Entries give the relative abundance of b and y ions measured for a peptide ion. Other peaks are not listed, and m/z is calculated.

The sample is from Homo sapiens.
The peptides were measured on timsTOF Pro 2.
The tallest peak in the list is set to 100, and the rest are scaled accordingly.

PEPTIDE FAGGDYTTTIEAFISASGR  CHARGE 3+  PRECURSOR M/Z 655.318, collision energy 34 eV
390.210 63 y4+
448.183 25 b5+
477.242 43 y5+
525.783 48 y10++
590.326 84 y6+
611.246 29 b6+
677.354 19 y13++
712.294 30 b7+
737.394 71 y7+
808.431 55 y8+
813.341 41 b8+
914.389 27 b9+
937.474 100 y9+
1027.473 22 b10+
1050.558 26 y10+
1151.605 27 y11+
1156.516 23 b11+
1227.553 25 b12+
1374.621 11 b13+

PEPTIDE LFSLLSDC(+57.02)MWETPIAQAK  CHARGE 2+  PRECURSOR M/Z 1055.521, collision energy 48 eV
346.208 62 y3+
348.192 90 b3+
417.246 44 y4+
461.276 68 b4+
574.360 59 b5+
627.382 86 y6+
661.392 69 b6+
728.430 100 y7+
857.473 74 y8+
936.450 79 b8+
1067.490 53 b9+
1382.612 58 b11+
1536.682 10 y13+

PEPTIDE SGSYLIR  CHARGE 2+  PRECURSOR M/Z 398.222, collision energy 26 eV
288.203 16 y2+
395.156 10 b4+
401.287 73 y3+
564.350 63 y4+
651.382 75 y5+
708.404 100 y6+

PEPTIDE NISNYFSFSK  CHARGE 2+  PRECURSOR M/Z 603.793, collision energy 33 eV
429.209 53 b4+
468.245 35 y4+
615.314 81 y5+
778.377 100 y6+
892.420 17 y7+
979.452 86 y8+
1092.536 39 y9+

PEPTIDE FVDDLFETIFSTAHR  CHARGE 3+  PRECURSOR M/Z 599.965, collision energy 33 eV
247.144 36 b2+
362.171 36 b3+
383.215 19 y3+
477.198 46 b4+
484.263 16 y4+
531.272 16 y9++
571.295 21 y5+
590.282 11 b5+
604.807 31 y10++
718.363 100 y6+
718.862 40 y12++
737.350 20 b6+
776.376 65 y13++
825.910 38 y14++
831.447 24 y7+
932.495 30 y8+
1061.537 3 y9+
1208.606 16 y10+

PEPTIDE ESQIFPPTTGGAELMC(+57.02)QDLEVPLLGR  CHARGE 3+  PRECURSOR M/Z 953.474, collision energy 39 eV
458.225 73 b4+
555.361 63 y5+
605.293 53 b5+
650.340 58 y11++
654.430 94 y6+
702.346 68 b6+
715.860 100 y12++
783.472 45 y7+
872.442 88 y15++
900.446 64 b8+
1011.583 67 y9+
1030.511 46 y19++
1079.038 69 y20++
1115.537 40 b11+
1127.564 92 y21++

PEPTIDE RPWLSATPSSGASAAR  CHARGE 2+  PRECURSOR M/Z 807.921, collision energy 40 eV
553.325 60 b4+
711.394 88 b6+
803.401 45 y9+
812.441 85 b7+
975.485 100 y11+
996.526 9 b9+
1298.649 10 b13+
1361.681 68 y14+
1458.734 24 y15+

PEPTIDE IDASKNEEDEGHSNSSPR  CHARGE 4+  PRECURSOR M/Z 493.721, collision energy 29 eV
359.204 29 y3+
392.688 87 y7++
421.199 9 y8++
446.236 64 y4+
485.720 67 y9++
543.234 77 y10++
560.279 50 y5+
607.755 46 y11++
647.311 82 y6+
672.277 100 y12++
729.298 61 y13++
784.370 46 y7+
793.346 70 y14++
836.862 80 y15++
841.391 82 y8+
970.434 52 y9+
1085.461 54 y10+

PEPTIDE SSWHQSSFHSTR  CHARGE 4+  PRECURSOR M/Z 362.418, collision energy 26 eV
250.632 58 y4++
363.199 100 y3+
411.199 51 y7++
500.258 37 y4+
543.757 63 y9++
626.268 38 b5+
647.326 57 y5+
734.358 58 y6+
821.390 76 y7+
949.449 36 y8+

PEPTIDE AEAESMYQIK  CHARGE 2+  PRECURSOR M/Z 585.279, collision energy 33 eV
201.087 13 b2+
272.124 19 b3+
388.255 10 y3+
401.167 8 b4+
551.319 33 y4+
619.239 9 b6+
682.359 23 y5+
769.391 100 y6+
782.303 7 b7+
898.434 53 y7+
910.361 3 b8+
969.471 82 y8+
1023.445 8 b9+
1098.514 6 y9+

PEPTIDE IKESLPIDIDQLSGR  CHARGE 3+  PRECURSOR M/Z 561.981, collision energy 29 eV
319.172 13 y3+
334.703 71 b6++
394.717 64 y7++
432.257 50 y4+
448.758 66 b8++
458.261 41 b4+
508.772 61 y9++
557.299 88 y10++
560.315 100 y5+
562.814 66 b10++
571.345 61 b5+
626.843 54 b11++
668.398 49 b6+
675.342 91 y6+
781.482 25 b7+
785.925 53 y14++
788.426 45 y7+
896.509 90 b8+
903.453 39 y8+
1009.593 50 b9+
1016.537 29 y9+
1113.590 25 y10+
1124.620 23 b10+